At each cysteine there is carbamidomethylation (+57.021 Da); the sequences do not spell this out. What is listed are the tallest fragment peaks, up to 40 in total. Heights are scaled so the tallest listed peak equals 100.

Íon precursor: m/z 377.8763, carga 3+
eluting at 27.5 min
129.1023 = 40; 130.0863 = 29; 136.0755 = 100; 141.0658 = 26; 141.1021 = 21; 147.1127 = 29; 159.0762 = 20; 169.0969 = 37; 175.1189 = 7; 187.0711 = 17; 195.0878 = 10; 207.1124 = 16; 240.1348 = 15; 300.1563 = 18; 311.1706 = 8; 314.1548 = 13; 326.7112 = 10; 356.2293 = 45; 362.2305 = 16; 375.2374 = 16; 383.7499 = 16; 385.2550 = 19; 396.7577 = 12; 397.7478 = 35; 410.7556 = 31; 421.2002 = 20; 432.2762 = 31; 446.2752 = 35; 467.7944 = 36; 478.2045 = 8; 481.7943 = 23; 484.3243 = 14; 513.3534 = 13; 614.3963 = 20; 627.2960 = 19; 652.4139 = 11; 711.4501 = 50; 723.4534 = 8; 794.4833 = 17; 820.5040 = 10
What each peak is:
immonium Y	136.0755
y6	711.4501
y6++	356.2293
y5	614.3963
a2	159.0762
y3	385.2550
b2	187.0711
y4	513.3534
y1	175.1189
Putative peptide: ADAYPTKPIR [99%]
Molecular formula: C51H82N14O15 | Monoisotopic mass: 1130.6084 Da | Share of listed intensity explained: 31% | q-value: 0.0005 | Source protein: Extra-cytoplasmic Solute Receptor protein (bug, Q1LIK9) | Organism: Cupriavidus metallidurans | Measured neutral mass: 1130.607 Da | Peptide ends: one end was not made by the enzyme

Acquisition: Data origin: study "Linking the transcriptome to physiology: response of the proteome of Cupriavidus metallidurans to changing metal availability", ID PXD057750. In terms of species, the sample is from Cupriavidus metallidurans CH34. The sample: medium: Tris-buffered mineral salt medium with sodium gluconate. The digestion used trypsin. The instrument in this experiment was Orbitrap Exploris 480; ions were fragmented by HCD.